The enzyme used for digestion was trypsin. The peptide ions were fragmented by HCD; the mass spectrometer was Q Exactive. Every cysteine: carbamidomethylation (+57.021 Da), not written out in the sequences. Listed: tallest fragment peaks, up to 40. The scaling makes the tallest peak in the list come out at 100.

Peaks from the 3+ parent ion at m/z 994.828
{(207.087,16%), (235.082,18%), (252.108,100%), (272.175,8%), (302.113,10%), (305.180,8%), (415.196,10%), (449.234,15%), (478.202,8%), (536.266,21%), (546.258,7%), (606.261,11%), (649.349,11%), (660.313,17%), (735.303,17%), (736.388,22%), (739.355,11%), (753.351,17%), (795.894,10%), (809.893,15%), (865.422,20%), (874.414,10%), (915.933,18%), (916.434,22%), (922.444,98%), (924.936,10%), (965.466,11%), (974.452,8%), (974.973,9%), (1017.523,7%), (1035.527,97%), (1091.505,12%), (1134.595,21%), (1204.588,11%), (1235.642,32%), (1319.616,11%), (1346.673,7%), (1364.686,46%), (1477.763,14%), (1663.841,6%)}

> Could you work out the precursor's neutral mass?
Neutral mass: 2981.462 Da; formula: (m/z − 1.00728) × 3.

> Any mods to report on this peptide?
Negative.

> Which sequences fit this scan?
HNPEQEKEVLDWIETVIGESLSGSSAK, probability 99%

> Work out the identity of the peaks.
b2 252.108, y10 922.444, y11 1035.527, y14 1364.686, y13 1235.642, b15-H2O²⁺ M+1 916.434, y6 536.266, y12 1134.595, y9 865.422, b2-NH3 235.082, b15-H2O²⁺ 915.933, b6 735.303, b12²⁺ 753.351, b11²⁺ 660.313, y5 449.234, b13²⁺ 809.893, y15 1477.763, b9 1091.505, b5 606.261, b16-H2O²⁺ 965.466, b11 1319.616, y7 649.349, b10 1204.588, internal-DW 302.113, b15²⁺ 924.936, b14²⁺ 874.414, internal-LDW 415.196, b4 478.202, y3 305.180, y14-H2O 1346.673, b9²⁺ 546.258, y11-H2O 1017.523, y16 1663.841